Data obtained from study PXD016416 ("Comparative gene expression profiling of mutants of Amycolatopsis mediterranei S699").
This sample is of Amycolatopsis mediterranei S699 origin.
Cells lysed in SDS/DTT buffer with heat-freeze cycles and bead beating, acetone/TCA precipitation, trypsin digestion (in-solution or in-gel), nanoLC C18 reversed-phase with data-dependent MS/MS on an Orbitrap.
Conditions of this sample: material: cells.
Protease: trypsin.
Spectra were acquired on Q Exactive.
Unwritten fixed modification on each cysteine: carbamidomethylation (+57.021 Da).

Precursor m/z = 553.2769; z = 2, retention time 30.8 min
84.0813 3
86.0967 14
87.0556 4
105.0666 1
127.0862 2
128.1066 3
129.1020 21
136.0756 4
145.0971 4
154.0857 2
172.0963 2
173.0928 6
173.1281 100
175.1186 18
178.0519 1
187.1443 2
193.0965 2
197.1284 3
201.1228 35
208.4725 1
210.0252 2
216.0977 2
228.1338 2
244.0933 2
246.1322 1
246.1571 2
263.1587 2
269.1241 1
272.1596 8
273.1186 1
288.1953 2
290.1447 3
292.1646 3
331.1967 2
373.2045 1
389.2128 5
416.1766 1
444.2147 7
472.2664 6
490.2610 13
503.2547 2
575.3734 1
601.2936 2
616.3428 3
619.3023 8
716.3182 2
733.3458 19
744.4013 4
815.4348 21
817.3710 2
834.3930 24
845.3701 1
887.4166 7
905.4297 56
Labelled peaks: immonium L/I at 86.10, immonium N at 87.06, AT-CO internal at 145.10, AT internal at 173.09, a2 at 173.13, y1 at 175.12, b2 at 201.12, TN internal at 216.10, NE internal at 244.09, b3 at 272.16, y2-NH3 at 273.12, y2 at 290.14, b4 at 373.20, y3 at 389.21, ATNE internal at 416.18, y8-H2O++ at 444.21, y4 at 490.26, y5-H2O at 601.29, y5 at 619.30, y6-NH3 at 716.32, y6 at 733.35, y7-NH3 at 817.37, y7 at 834.39, y8-H2O at 887.42, y8 at 905.43
Top candidate: SIATNETVDR 99%
Precursor mass error: -1.7 ppm; Protein match: Pyridoxamine 5'-phosphate oxidase (RAM_00765, A0A9R0NQA3); Precursor neutral mass: 1104.539 Da; Order not shown by the fragments: S1-I2
Probably co-isolated: YKAQLQEAR (2+, m/z 553.80): y2 at 246.16, b2 at 292.16, y4 at 503.25, y5 at 616.34, y6 at 744.40, y7 at 815.43